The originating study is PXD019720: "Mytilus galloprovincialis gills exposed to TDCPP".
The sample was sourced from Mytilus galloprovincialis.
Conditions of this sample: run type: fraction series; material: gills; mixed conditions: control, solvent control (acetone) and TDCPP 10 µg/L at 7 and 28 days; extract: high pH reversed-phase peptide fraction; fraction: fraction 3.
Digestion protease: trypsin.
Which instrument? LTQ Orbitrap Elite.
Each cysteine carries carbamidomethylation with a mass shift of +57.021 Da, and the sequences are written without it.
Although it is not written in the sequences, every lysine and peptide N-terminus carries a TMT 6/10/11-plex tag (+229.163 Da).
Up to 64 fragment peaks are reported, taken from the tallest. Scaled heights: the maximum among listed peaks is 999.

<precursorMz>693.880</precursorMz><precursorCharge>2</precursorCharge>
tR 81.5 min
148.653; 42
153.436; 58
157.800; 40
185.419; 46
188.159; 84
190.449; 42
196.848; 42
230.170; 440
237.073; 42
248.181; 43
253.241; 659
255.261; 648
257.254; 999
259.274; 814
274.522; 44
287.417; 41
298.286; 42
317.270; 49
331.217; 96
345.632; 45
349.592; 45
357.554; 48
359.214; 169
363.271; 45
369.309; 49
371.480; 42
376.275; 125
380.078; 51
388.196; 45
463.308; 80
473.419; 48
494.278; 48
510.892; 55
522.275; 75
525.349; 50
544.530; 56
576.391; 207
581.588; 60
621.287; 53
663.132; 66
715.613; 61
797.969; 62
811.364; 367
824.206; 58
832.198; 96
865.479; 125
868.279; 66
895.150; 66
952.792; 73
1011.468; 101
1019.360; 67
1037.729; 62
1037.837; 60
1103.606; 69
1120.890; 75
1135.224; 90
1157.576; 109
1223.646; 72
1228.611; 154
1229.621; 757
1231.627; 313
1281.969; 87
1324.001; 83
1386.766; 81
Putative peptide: EYSSDLSK (0.95)
Chemical formula: C55[13C]8H101N11[15N]2O21
Intensity explained: 21%
Cleavages seen: 5 of 7
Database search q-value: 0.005
Protein: RNA-binding protein 25 (MGAL_10B064059, A0A8B6GAV0)
Residues the ladder does not order: S3-D5
Peak annotations:
148.653; 42 [none]
153.436; 58 [none]
157.800; 40 [none]
185.419; 46 [none]
188.159; 84 [none]
190.449; 42 [none]
196.848; 42 [none]
230.170; 440 [intact tag]
237.073; 42 [none]
248.181; 43 [none]
253.241; 659 [none]
255.261; 648 [none]
257.254; 999 [none]
259.274; 814 [none]
274.522; 44 [none]
287.417; 41 [none]
298.286; 42 [none]
317.270; 49 [none]
331.217; 96 [a1]
345.632; 45 [none]
349.592; 45 [none]
357.554; 48 [none]
359.214; 169 [b1]
363.271; 45 [none]
369.309; 49 [none]
371.480; 42 [none]
376.275; 125 [y1]
380.078; 51 [none]
388.196; 45 [none]
463.308; 80 [y2]
473.419; 48 [none]
494.278; 48 [a2]
510.892; 55 [none]
522.275; 75 [b2]
525.349; 50 [none]
544.530; 56 [none]
576.391; 207 [y3]
581.588; 60 [none]
621.287; 53 [none]
663.132; 66 [none]
715.613; 61 [none]
797.969; 62 [none]
811.364; 367 [b5]
824.206; 58 [none]
832.198; 96 [none]
865.479; 125 [y6]
868.279; 66 [none]
895.150; 66 [none]
952.792; 73 [none]
1011.468; 101 [b7]
1019.360; 67 [none]
1037.729; 62 [none]
1037.837; 60 [none]
1103.606; 69 [none]
1120.890; 75 [none]
1135.224; 90 [none]
1157.576; 109 [none]
1223.646; 72 [none]
1228.611; 154 [none]
1229.621; 757 [none]
1231.627; 313 [none]
1281.969; 87 [none]
1324.001; 83 [none]
1386.766; 81 [none]